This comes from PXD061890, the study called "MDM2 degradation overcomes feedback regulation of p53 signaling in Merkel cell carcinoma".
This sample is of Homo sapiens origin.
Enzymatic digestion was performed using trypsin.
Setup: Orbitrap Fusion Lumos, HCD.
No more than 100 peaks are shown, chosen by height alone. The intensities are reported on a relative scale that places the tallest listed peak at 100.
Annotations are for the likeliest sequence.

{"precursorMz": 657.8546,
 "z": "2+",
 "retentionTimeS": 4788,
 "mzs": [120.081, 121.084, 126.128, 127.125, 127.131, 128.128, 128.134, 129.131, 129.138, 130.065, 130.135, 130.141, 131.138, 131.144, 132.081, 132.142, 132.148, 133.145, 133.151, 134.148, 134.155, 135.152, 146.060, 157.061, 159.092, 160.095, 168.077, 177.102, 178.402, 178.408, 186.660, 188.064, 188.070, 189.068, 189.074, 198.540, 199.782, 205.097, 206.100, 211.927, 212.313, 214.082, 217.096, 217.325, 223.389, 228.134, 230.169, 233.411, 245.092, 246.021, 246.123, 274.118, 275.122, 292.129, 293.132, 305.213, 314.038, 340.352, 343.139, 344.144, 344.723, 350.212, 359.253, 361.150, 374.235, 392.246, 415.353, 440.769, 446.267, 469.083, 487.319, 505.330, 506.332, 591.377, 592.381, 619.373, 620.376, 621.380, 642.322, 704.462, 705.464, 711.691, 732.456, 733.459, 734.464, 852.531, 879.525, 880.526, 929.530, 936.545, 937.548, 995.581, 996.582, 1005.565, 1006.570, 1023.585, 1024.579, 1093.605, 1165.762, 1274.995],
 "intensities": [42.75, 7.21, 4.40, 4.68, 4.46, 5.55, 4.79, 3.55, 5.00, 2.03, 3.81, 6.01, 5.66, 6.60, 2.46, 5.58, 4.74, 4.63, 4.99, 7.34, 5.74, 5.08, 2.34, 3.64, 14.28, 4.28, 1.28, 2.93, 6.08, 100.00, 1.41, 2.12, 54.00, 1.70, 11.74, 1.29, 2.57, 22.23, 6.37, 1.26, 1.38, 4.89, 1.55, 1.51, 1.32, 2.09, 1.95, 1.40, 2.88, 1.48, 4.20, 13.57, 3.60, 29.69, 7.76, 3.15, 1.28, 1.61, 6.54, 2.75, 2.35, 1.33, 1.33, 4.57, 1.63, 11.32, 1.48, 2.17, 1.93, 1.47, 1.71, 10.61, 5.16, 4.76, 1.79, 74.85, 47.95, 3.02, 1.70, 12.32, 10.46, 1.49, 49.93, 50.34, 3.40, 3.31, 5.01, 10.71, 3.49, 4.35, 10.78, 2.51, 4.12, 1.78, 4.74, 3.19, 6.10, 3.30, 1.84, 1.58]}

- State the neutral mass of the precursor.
  Take the m/z, subtract 1.00728, multiply what remains by 2, and you get 1313.695 Da.

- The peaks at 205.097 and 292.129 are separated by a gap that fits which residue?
  Difference 87.032, in line with serine (S) (residue mass 87.032).

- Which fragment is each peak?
  205.097 y_1 +W
292.129 y_2 +S
392.246 b_1 +[+304.2071]-S
505.330 b_2 +L
619.373 b_3 +N
732.456 b_4 +I
879.525 b_5 +F
936.545 b_6 +G
1023.585 b_7 +S
274.118 y_2-H2O
361.150 y_3-H2O
487.319 b_2-H2O
1005.565 b_7-H2O
591.377 a_3
704.462 a_4
995.581 a_7
228.134 internal-LN
120.081 imm F
159.092 imm W
305.213 whole tag
126.128 reporter ion
127.125 reporter ion
127.131 reporter ion
128.128 reporter ion
128.134 reporter ion
129.131 reporter ion
129.138 reporter ion
130.135 reporter ion
130.141 reporter ion
131.138 reporter ion
131.144 reporter ion
132.142 reporter ion
132.148 reporter ion
133.145 reporter ion
133.151 reporter ion
134.148 reporter ion
134.155 reporter ion
135.152 reporter ion
121.084 imm F iso1
160.095 imm W iso1
206.100 y_1 iso1
275.122 y_2-H2O iso1
293.132 y_2 iso1
506.332 b_2 iso1
592.381 a_3 iso1
620.376 b_3 iso1
621.380 b_3 iso2
705.464 a_4 iso1

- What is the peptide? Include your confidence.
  {"[+304.2071]-SLNIFGSSW": "very strong"}

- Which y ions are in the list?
  y1 and y2.

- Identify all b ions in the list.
  b1, b2, b3, b4, b5, b6 and b7.

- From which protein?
  V-type proton ATPase 116 kDa subunit a 1 (ATP6V0A1, Q93050), residues 471 to 479 (shared; other genes: 1).